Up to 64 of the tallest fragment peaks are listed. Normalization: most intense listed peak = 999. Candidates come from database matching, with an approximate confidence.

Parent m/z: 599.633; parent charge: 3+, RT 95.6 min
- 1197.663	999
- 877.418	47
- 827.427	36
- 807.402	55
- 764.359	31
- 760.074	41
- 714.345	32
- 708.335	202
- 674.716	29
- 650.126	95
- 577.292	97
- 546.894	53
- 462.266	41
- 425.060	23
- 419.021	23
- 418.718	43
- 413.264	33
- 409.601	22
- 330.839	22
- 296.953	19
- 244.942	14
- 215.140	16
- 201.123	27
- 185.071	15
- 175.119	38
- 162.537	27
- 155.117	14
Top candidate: DKLNEYNIVMDTVSR
ID confidence: likely, 75%
Other candidates: DKINEYNIVMDTVSR (long shot, 10%)
Leucine and isoleucine cannot be told apart here.
Measured neutral mass: 1795.877 Da
Annotated peaks (first sequence): 175.119 -> y1 +R; 462.266 -> y4 +TVS; 577.292 -> y5 +D; 708.335 -> y6 +M; 807.402 -> y7 +V

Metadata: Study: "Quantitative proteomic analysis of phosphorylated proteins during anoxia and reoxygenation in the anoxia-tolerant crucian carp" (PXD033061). Sample: Carassius carassius. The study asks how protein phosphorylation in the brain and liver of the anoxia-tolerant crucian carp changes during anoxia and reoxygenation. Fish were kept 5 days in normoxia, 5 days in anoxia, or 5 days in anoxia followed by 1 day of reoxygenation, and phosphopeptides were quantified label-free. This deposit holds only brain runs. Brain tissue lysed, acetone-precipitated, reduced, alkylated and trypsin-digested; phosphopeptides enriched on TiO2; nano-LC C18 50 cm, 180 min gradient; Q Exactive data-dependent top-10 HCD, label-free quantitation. Sample conditions: material: brain; extract: phosphopeptides (TiO2 enrichment). For digestion, trypsin was used. The mass spectrometer used for acquisition was Q Exactive.